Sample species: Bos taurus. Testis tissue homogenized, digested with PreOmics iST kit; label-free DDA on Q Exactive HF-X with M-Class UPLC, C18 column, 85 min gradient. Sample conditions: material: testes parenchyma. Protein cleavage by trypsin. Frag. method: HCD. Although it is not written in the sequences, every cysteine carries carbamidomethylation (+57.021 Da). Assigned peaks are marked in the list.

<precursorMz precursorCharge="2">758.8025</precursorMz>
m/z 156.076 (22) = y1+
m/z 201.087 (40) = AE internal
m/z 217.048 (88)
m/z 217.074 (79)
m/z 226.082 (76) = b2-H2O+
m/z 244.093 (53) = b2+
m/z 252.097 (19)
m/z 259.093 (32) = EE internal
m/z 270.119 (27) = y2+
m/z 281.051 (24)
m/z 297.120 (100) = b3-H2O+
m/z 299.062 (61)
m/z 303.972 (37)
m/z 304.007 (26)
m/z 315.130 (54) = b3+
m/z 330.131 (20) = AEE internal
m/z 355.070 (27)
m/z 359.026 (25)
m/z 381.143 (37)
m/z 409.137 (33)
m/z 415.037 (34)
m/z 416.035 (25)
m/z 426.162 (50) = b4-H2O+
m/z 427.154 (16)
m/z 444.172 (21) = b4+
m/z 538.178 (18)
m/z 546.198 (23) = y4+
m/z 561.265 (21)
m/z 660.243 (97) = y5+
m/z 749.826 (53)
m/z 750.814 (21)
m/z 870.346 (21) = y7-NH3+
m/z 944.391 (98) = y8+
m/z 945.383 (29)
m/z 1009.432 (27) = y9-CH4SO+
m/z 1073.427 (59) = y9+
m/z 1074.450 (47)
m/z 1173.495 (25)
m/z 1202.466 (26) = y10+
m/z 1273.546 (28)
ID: ENAEEGQVNM[Oxidation]ENH
P(correct): 99%
PTMs: oxidation on M10; Elemental formula: C58H89N19O27S; Calculated monoisotopic mass: 1515.5896 Da; Cleavages seen: 8 of 12; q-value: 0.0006; Protein match: CD99 molecule (CD99, A0A3Q1NN33); Species: Bos taurus; Observed mass: 1515.590 Da; Termini: one end was not made by the enzyme; Order taken from the database: E1-N2, G6-V8, M10-E11